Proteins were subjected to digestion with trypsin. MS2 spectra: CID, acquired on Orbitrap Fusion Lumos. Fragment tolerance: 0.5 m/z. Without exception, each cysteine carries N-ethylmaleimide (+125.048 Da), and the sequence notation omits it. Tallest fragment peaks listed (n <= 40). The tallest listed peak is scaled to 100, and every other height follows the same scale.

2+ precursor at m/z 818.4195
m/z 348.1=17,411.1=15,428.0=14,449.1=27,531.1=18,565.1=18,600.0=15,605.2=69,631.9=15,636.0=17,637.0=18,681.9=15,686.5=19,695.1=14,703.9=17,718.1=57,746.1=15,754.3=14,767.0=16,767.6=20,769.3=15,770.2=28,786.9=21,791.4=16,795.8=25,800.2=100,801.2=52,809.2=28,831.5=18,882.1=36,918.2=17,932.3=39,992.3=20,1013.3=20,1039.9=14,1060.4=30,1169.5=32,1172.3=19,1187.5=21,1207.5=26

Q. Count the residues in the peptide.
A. Its length is 16 residues.

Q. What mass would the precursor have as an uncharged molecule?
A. The neutral mass is 1634.824 Da, from (m/z − 1.00728) × 2.

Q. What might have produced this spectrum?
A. EGNQFQTLLGVTGSGK
Confidence: near certain, 99%
Alternative assignments: none found

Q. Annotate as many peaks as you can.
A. y4 348.1 | b4-H2O 411.1 | y5 449.1 | y6-NH3 or y11++ 531.1 | y7 605.2 | y8 718.1 | prec-H2O++ 809.2 | y9 831.5 | b8 918.2 | y10 932.3 | b9-H2O 1013.3 | y11 1060.4 | b11-H2O 1169.5 | b11 1187.5 | y12 1207.5

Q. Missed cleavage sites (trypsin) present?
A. No missed sites.

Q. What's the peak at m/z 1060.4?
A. The annotation at m/z 1060.4 is y11, which stands for the last 11 residues (QTLLGVTGSGK), charge 1+.

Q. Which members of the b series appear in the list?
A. b8 and b11.